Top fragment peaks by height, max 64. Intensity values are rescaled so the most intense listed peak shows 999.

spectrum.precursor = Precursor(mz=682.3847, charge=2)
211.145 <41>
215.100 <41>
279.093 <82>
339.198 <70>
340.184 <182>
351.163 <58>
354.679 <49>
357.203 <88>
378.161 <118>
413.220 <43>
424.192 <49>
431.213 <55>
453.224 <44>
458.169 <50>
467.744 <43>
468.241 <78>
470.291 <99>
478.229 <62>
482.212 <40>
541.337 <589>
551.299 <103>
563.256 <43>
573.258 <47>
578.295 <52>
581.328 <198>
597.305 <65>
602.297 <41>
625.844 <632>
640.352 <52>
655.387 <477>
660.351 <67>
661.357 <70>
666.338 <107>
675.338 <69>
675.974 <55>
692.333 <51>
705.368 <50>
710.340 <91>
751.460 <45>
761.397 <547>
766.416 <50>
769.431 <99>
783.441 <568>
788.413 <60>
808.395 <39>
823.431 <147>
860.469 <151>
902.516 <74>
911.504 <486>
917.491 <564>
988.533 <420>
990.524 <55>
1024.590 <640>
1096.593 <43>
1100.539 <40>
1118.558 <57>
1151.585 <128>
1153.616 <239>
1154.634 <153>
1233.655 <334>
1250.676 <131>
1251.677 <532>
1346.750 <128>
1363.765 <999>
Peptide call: LPELQQNPLVGR, probability 99%
Theoretical neutral mass: 1362.7619 Da | Matched intensity: 54% | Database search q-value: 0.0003 | Protein match: Calcineurin subunit B type 2 (Ppp3r2, Q63811) | Residues: 46-57 | Protein's organism: Mus musculus
Peak identities: 211.145 -> b(2); 340.184 -> b(3); 468.241 -> internal PELQ; 541.337 -> y(5); 581.328 -> b(5); 625.844 -> y(11)²⁺; 655.387 -> y(6); 710.340 -> internal PELQQN; 766.416 -> y(7)-NH3; 783.441 -> y(7); 823.431 -> b(7); 911.504 -> y(8); 1024.590 -> y(9); 1153.616 -> y(10); 1233.655 -> y(11)-NH3; 1250.676 -> y(11); 1363.765 -> parent

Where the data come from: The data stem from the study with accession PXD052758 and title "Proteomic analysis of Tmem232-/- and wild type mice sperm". Source organism: Mus musculus. Conditions of this sample: material: sperm from caudal epididymis; time: 8 weeks old; multiplexed genotypes: Tmem232 knockout and wild type. The digestion used trypsin. Instrument used: timsTOF Pro. The peak lists were processed by MaxQuant, which moves fragments of known charge to their 1+ m/z.